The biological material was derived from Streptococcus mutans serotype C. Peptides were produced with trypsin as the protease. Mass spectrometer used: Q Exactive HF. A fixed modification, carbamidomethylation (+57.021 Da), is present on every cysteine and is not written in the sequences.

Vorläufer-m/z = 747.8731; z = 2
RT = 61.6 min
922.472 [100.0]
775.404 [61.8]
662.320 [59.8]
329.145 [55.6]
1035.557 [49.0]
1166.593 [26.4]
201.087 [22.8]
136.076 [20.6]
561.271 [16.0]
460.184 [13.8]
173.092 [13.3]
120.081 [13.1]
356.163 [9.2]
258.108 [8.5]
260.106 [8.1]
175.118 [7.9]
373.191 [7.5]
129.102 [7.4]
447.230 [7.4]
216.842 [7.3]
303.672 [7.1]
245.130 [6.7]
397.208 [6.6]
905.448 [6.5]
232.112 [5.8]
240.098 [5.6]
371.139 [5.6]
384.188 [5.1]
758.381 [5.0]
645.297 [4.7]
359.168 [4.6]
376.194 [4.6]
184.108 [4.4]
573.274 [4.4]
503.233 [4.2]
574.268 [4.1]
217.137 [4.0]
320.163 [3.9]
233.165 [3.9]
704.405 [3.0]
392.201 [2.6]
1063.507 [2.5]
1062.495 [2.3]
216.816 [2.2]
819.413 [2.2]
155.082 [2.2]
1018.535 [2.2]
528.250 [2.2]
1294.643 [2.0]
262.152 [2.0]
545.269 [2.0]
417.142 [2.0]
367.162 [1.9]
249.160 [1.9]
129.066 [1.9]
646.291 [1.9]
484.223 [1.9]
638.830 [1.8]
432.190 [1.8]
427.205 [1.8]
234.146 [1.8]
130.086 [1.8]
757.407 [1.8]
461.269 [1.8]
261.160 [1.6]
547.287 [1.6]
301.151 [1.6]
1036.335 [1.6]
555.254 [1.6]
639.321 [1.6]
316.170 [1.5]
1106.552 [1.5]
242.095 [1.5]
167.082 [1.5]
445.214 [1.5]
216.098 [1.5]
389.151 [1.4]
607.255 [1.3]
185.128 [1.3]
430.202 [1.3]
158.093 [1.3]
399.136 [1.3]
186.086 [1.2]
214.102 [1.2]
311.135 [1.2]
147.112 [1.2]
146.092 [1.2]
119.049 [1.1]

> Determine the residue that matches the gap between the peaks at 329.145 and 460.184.
The two peaks differ by 131.039; this matches methionine (M), residue mass 131.040.

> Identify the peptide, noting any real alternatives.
{"AEQMLFITNANSR": "99%"}

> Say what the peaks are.
y8+ at 922.472, y7+ at 775.404, y6+ at 662.320, b3+ at 329.145, y9+ at 1035.557, y10+ at 1166.593, b2+ at 201.087, y5+ at 561.271, b4+ at 460.184, a2+ at 173.092, immonium F at 120.081, internal-EQ at 258.108, internal-QM at 260.106, y1+ at 175.118, internal-QML at 373.191, y4+ at 447.230, internal-ML at 245.130, y8-NH3+ at 905.448, internal-QM-CO at 232.112, internal-EQ-H2O at 240.098, y7-NH3+ at 758.381, y6-NH3+ at 645.297, y3-NH3+ at 359.168, y3+ at 376.194, b5+ at 573.274, internal-ML-CO at 217.137, internal-LF-CO at 233.165, internal-MLF at 392.201, y9-NH3+ at 1018.535, y11+ at 1294.643, y2+ at 262.152, y11-H2O++ at 638.830, a4+ at 432.190, internal-LF at 261.160, a3+ at 301.151, b5-H2O+ at 555.254, y11-NH3++ at 639.321, internal-TN at 216.098, y4-NH3+ at 430.202, y1-NH3+ at 158.093, internal-NA at 186.086, b3-H2O+ at 311.135